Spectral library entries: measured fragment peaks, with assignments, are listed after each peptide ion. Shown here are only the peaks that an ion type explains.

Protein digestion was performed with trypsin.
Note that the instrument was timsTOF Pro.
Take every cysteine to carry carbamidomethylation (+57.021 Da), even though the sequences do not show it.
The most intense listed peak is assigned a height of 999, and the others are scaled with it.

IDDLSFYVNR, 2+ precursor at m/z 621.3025
289.16, int 111 <y2>
344.14, int 393 <b3>
431.17, int 144 <internal DDLS>
551.29, int 277 <y4>
698.35, int 549 <y5>
768.36, int 111 <y6-17>
785.39, int 999 <y6>
898.47, int 388 <y7>
1013.49, int 491 <y8>
1128.52, int 141 <y9>
Chance of being right: 0.99